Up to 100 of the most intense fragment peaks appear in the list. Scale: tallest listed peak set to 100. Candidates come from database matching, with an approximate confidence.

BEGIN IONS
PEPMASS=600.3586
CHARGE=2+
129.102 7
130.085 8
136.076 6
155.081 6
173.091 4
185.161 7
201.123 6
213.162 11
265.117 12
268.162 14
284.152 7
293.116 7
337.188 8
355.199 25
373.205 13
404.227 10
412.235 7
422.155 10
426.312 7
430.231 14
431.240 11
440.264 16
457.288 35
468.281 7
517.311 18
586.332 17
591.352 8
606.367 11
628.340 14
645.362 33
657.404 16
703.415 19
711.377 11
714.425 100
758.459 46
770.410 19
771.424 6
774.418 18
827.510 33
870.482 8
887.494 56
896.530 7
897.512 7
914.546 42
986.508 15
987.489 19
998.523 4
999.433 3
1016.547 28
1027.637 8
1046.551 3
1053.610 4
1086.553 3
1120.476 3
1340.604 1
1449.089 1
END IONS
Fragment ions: 457.288 -> y4, 657.404 -> y6 +SI, 714.425 -> y7 +G, 827.510 -> y8 +I, 914.546 -> y9 +S, 1027.637 -> y10 +L, 173.091 -> b2 +AT, 373.205 -> b4 +LS, 897.512 -> b10, 1053.610 -> b11 +R, 129.102 -> y1-H2O, 130.085 -> y1-NH3, 440.264 -> y4-NH3, 896.530 -> y9-H2O, 155.081 -> b2-H2O, 268.162 -> b3-H2O, 355.199 -> b4-H2O, 468.281 -> b5-H2O, 591.352 -> parent-H2O++, 201.123 -> LS internal
Putative peptide: ATLSIGSIPGRK
Estimated confidence: 0.99
PTMs: none
Calculated monoisotopic mass: 1198.7034 Da
Intensity explained: 44%
Bonds covered: 8 of 11
Precursor neutral mass: 1198.703 Da
Residues the ladder does not order: A1-T2, S7-I8, P9-G10

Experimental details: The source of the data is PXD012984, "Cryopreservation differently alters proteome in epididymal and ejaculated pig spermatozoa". The sample was taken from Sus scrofa domesticus. The study compares the proteome of fresh and frozen-thawed boar spermatozoa taken from the cauda epididymis and from the ejaculate of the same boars, which differ in how well they survive freezing. Four sperm sources (fresh and frozen-thawed, epididymal and ejaculated) were quantified by SWATH with three technical replicates each. Sample conditions: material: spermatozoa. Digestion protease: trypsin. Mass spectrometer: TripleTOF 5600.